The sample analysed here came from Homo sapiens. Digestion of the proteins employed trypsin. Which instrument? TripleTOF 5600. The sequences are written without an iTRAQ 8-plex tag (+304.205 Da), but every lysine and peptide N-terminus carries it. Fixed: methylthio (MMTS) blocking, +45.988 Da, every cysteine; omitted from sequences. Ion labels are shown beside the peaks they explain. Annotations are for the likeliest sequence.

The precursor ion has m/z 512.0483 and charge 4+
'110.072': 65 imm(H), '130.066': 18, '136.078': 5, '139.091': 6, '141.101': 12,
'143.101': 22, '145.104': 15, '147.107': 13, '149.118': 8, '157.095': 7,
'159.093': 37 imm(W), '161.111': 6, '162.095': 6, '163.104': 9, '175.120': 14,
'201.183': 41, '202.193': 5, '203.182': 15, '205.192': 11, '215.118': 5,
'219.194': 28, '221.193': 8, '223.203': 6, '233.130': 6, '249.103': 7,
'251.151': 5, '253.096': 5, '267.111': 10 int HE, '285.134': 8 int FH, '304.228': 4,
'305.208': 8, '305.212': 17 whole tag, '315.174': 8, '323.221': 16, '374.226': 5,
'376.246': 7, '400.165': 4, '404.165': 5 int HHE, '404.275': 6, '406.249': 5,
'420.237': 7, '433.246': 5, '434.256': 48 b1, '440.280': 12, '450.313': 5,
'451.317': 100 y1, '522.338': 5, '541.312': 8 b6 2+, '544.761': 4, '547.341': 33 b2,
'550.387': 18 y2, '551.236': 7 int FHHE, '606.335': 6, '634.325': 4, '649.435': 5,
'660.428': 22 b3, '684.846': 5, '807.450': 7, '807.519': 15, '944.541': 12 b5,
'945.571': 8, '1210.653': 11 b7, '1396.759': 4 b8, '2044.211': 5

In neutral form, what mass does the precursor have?
2044.164 Da = 4 × (m/z − 1.00728).

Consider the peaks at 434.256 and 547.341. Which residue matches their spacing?
The gap amounts to 113.085; the matching residue is leucine or isoleucine (L/I) at residue mass 113.084.

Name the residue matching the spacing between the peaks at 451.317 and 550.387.
It works out to 99.070, which fits valine (V) (residue mass 99.068).

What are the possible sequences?
ELLFHHEWVVK
Match probability: 0.99

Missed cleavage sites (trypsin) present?
The peptide contains none.

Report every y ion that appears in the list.
y1 and y2.